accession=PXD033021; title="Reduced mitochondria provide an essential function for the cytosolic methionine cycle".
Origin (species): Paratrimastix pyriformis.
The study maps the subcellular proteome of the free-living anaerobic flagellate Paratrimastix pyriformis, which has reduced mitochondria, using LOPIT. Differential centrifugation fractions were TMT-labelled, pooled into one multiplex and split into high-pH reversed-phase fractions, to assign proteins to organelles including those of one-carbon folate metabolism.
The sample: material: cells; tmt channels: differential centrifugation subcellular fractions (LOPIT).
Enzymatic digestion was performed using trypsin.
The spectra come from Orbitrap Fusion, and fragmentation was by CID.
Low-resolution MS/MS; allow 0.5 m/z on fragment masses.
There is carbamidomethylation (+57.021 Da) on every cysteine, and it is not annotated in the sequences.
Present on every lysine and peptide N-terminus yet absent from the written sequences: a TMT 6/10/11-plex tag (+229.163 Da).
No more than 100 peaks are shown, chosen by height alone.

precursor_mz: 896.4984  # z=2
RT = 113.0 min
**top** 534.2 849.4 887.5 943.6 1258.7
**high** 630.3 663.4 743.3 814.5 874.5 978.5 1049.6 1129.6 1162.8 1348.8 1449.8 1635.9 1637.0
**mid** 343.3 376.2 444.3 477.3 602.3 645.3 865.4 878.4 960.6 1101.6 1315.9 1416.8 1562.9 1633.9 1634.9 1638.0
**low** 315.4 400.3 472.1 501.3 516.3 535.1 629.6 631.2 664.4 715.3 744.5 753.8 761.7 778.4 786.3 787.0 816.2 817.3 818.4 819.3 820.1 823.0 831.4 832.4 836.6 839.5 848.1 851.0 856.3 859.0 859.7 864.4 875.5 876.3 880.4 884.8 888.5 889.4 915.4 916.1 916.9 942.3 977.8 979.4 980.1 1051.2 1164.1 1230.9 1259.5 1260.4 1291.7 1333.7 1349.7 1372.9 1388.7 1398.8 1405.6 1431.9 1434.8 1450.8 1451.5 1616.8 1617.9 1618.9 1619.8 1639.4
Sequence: LTGELAEWEGTK
Reliability: confident
Runners-up: -
Modifications: only the fixed ones; Theoretical neutral mass: 1790.9820 Da; Mass error: +0.1 ppm; Share of listed intensity explained: 72%; Bond coverage: 11 of 11; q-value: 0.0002; From protein: Ubiquitin carboxyl-terminal hydrolase 47 (PAPYR_2406, A0ABQ8UQC4); Precursor neutral mass: 1790.982 Da
Interpreted peaks: b7 943.6, y5 849.4, y3 534.2, b9 1258.7, parent-H2O 2+ 887.5, b6 814.5, y11 1449.8, y7 1049.6, b4 630.3, b5 743.3, y8 1162.8, y6 978.5, y4 663.4, y10 1348.8, b8 1129.6, b1 343.3, y1 376.2, b2 444.3, b11 1416.8, a4 602.3, b10 1315.9, y6-H2O 960.6, a8 1101.6, y2 477.3, y4-H2O 645.3, y9 1291.7, a1 315.4, b3 501.3, y3 iso1 535.1, b9 iso1 1259.5, a5 715.3, y10 iso1 1349.7, y6 iso1 979.4, y11 iso1 1450.8, b5 iso1 744.5, b4 iso1 631.2, y5-H2O 831.4, y4 iso1 664.4, a11 1388.7, b11-H2O 1398.8